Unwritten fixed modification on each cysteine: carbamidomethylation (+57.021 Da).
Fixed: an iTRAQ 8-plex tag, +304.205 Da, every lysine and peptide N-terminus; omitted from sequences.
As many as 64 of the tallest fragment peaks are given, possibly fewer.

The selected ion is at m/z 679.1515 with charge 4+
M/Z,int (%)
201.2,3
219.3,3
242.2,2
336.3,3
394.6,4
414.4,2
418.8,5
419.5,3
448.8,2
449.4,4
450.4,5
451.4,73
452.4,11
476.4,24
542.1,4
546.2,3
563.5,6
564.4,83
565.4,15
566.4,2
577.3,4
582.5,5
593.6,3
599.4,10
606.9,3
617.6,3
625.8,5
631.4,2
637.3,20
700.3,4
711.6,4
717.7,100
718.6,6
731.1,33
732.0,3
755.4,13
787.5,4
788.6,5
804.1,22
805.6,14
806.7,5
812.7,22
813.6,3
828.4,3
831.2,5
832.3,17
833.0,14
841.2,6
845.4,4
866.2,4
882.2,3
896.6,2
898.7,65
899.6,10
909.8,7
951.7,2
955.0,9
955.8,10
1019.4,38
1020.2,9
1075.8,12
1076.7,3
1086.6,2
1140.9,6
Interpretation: KVDPDSPLYGDLQLLK
Confidence: 99%
Other possibilities: none
Error: -2.2 ppm; Backbone bonds with an ion: 9 of 15; Source protein: Ubiquitin-conjugating enzyme E2 Q2 (Ube2q2l, A6JZZ5); Residues: 242-257; Measured neutral mass: 2712.577 Da
Assignments: y1 = 451.4; y2 = 564.4; y4 = 805.6; y13^2+ = 882.2; b3 = 951.7; b3^2+ = 476.4; b8^2+ = 731.1; b9^2+ = 812.7; b10^2+ = 841.2; b11^2+ = 898.7; b12^2+ = 955.0; b13^2+ = 1019.4; b14^2+ = 1075.8; y4-NH3 = 788.6; b10-H2O^2+ = 832.3; y1 M+1 = 452.4; y2 M+1 = 565.4; y4 M+1 = 806.7

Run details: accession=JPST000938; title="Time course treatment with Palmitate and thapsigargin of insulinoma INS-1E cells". Sample organism: Rattus rattus. Sample details: material: INS-1E insulinoma cells; strain: INS-1E. Protein digestion was performed with trypsin. Note that the data were acquired on LTQ Orbitrap Velos with CID fragmentation. Expect fragment mass errors of up to 0.5 m/z.